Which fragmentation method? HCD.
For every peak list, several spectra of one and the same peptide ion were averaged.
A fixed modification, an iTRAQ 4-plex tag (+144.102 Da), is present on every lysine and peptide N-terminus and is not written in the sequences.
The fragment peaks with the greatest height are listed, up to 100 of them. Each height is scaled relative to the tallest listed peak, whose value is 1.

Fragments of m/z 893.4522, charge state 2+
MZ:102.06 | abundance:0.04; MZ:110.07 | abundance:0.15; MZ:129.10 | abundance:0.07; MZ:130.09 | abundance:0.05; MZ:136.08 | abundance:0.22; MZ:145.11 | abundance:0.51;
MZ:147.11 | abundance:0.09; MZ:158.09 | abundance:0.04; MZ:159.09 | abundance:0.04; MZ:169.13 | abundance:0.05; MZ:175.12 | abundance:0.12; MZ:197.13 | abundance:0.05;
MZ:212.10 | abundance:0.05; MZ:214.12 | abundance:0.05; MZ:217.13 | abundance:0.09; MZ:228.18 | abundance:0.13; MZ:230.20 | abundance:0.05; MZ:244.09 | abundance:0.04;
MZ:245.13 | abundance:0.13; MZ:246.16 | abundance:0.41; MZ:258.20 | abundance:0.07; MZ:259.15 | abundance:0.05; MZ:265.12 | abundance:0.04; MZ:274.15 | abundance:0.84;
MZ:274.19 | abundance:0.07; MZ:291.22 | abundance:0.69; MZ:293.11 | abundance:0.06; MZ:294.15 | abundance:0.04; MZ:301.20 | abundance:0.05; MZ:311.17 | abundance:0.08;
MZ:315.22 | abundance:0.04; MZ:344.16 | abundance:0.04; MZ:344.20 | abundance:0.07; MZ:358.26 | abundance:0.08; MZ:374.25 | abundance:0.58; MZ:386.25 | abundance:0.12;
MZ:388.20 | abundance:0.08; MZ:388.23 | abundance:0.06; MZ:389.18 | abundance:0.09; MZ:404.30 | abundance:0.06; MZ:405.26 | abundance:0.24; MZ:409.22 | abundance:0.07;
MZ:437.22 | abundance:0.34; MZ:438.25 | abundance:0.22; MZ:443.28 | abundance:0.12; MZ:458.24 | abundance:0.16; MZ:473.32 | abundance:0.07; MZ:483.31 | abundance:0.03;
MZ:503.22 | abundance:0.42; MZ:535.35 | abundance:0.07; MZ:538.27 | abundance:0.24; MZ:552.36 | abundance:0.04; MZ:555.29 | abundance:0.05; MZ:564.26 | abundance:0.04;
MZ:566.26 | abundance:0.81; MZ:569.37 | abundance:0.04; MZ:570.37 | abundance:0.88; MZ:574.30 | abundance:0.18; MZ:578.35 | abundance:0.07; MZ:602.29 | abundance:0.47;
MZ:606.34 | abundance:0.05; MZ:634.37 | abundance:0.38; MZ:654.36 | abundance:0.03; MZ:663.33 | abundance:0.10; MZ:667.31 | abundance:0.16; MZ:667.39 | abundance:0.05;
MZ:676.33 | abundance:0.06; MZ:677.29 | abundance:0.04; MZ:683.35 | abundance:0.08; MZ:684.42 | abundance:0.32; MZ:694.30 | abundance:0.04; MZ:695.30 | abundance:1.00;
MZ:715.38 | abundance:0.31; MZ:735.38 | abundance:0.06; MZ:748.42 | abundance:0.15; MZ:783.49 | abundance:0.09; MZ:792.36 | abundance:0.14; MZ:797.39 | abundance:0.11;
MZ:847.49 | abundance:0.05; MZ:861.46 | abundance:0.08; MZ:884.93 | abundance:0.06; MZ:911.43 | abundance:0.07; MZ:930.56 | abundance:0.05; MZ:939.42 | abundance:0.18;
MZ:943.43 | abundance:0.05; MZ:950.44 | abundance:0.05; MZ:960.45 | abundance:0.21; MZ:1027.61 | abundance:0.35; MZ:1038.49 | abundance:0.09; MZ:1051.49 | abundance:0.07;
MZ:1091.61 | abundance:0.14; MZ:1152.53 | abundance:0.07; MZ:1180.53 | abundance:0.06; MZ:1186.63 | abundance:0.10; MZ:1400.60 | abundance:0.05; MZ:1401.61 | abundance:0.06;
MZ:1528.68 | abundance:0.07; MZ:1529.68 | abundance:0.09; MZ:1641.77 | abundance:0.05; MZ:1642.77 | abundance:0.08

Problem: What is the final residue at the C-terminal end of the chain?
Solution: Lysine (K)

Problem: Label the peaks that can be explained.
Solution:
ion	m/z
y1 +K	291.22
y2 +M[+15.9949]	438.25
y4 +PV	634.37
y5 +N	748.42
y6 +V	847.49
y8 +PF	1091.61
b1 +E	274.15
b2 +Y	437.22
b3 +E	566.26
b4 +E	695.30
b5 +P	792.36
b6 +F	939.42
b7 +V	1038.49
b8 +N	1152.53
y1-NH3	274.19
y2-CH4SO	374.25
y3-CH4SO	473.32
y4-CH4SO	570.37
y5-CH4SO	684.42
y6-CH4SO	783.49
y7-CH4SO	930.56
y8-CH4SO	1027.61
b4-H2O	677.29
a1	246.16
a2	409.22
a3	538.27
a4	667.31
a6	911.43
parent-CH4SO^2+	861.46
PV-CO internal	169.13
PV internal	197.13
NP internal	212.10
VN internal	214.12
PF-CO internal	217.13
PF internal	245.13
YE-CO internal	265.12
YE internal	293.11
VNP internal	311.17
PVM[+15.9949] internal	344.16
PFV internal	344.20
PFVN internal	458.24
PFVNP internal	555.29
PFVNPV internal	654.36
E immonium	102.06
Y immonium	136.08
intact tag	145.11

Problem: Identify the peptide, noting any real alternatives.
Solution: EYEEPFVNPVM[+15.9949]K
Conf.: 0.99

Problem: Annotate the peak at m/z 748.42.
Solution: The signal at m/z 748.42 is annotated y5: the last 5 residues (NPVMK), charge 1+.

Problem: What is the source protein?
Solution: High molecular weight rhoptry protein 3 (RhopH3, Q8I395), residues 111 to 122.